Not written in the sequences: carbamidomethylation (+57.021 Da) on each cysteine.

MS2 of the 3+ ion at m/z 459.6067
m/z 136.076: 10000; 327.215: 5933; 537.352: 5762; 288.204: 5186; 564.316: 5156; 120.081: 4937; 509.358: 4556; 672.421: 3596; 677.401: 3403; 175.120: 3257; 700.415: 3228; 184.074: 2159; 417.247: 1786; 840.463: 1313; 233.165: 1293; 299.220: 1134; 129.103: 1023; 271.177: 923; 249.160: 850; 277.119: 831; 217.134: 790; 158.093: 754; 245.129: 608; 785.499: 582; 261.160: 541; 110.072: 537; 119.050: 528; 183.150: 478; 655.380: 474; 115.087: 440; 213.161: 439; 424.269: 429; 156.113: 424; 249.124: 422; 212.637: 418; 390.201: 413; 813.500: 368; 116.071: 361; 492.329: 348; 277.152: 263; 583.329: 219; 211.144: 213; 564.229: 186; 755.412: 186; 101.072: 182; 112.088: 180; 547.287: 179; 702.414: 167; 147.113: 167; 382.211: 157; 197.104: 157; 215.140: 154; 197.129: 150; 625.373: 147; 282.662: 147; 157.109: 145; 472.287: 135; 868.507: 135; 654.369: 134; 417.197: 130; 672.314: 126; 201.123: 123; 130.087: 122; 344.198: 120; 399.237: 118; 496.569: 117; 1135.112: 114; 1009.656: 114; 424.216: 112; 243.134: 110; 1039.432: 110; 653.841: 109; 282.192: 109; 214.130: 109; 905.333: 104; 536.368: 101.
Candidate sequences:
- RGIPLYLFEIR, 0.99
Mods: none
Elemental formula: C66H105N17O15
Precursor mass error: +0.5 ppm
Protein: Phosphatidylinositol transporter (NCU07320, Q7SA42)
Organism: Neurospora crassa
Peak identities: 175.120: y1+ +R, 288.204: y2+ +I, 417.247: y3+ +E, 564.316: y4+ +F, 282.662: y4++, 677.401: y5+ +L, 840.463: y6+ +Y, 214.130: b2+ +RG, 327.215: b3+ +I, 424.269: b4+ +P, 212.637: b4++, 537.352: b5+ +L, 700.415: b6+ +Y, 813.500: b7+ +L, 157.109: y1-H2O+, 158.093: y1-NH3+, 271.177: y2-NH3+, 399.237: y3-H2O+, 547.287: y4-NH3+, 197.104: b2-NH3+, 299.220: a3+, 509.358: a5+, 672.421: a6+, 183.150: int. IP-CO, 211.144: int. IP, 215.140: int. EI-CO, 233.165: int. LF-CO, 243.134: int. EI, 249.124: int. FE-CO, 261.160: int. LF, 277.119: int. FE, 390.201: int. LFE, 112.088: imm(R-NH3), 120.081: imm(F), 136.076: imm(Y)

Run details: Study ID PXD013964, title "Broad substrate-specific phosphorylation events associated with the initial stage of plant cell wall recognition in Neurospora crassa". The sample was taken from Neurospora crassa. Conditions of this sample: strain: FGSC 2489; genotype: wild type; medium: Vogel's salts, pre-grown on 2% sucrose; treatment: D-xylose; dose: 2 mM; time: 2 minute. The enzyme used for digestion was trypsin. Instrument | Q Exactive.